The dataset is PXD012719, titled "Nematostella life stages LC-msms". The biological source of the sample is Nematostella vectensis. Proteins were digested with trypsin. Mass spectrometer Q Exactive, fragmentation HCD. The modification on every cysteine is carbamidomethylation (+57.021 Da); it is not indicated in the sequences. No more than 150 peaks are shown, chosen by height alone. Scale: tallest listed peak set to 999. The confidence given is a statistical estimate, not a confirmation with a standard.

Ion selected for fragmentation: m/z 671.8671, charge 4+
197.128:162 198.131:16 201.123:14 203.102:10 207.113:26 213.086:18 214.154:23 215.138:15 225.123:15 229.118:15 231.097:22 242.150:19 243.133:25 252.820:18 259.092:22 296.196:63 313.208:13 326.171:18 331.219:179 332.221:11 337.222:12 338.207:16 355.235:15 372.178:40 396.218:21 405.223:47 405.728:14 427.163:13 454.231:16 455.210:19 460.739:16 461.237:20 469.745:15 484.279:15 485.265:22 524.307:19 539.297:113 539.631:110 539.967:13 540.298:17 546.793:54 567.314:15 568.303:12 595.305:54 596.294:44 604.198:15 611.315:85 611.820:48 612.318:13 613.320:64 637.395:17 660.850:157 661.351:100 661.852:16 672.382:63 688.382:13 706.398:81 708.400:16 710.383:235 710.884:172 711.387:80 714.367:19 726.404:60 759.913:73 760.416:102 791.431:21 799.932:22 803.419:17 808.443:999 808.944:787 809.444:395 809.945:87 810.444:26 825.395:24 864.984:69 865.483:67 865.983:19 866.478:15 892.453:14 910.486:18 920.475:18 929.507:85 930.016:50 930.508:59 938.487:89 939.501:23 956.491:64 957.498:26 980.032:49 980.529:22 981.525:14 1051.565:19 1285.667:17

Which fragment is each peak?
y2 +RR (331.219), y5 +FLD (706.398), y9²⁺ (546.793), y10²⁺ +E (611.315), y11²⁺ +V (660.850), y12²⁺ +V (710.383), y13²⁺ +V (759.913), y14²⁺ +P (808.443), y14³⁺ (539.297), y15²⁺ +L (864.984), y16²⁺ +E (929.507), y17²⁺ +T (980.032), b2 +QI (242.150), b3 +I (355.235), b4 +E (484.279), b5 +E (613.320), b6 +L (726.404), b8 +TE (956.491), y2-H2O (313.208), y5-H2O (688.382), y6-H2O (803.419), y14-NH3²⁺ (799.932), b2-NH3 (225.123), b3-H2O (337.222), b3-NH3 (338.207), b5-H2O (595.305), b5-NH3 (596.294), b6-H2O (708.400), b8-H2O (938.487), b9-H2O (1051.565), a2 (214.154), int(PV) (197.128), int(VE-CO) (201.123), int(TE-CO) (203.102), int(TE-H2O) (213.086), int(LT) (215.138), int(VE) (229.118), int(TE) (231.097), int(IE) (243.133), int(EE) (259.092), int(PVV) (296.196), int(IEE) (372.178), int(PVVVE) (524.307), int(PVVVEL) (637.395), int(PV) 13C (198.131), y2 13C (332.221), y14³⁺ 13C (539.631), y14³⁺ 13C2 (539.967), y14³⁺ 13C3 (540.298), y10²⁺ 13C (611.820), y10²⁺ 13C2 (612.318), y11²⁺ 13C (661.351), y11²⁺ 13C2 (661.852), y12²⁺ 13C (710.884), y12²⁺ 13C2 (711.387), y13²⁺ 13C (760.416), y14²⁺ 13C (808.944), y14²⁺ 13C2 (809.444), y14²⁺ 13C3 (809.945), y15²⁺ 13C (865.483), y15²⁺ 13C2 (865.983), y15²⁺ 13C3 (866.478), y16²⁺ 13C (930.016), b8 13C (957.498), y17²⁺ 13C (980.529)

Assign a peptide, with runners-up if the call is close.
  QIIEELTELPVVVELASDFLDRR - confident, 99%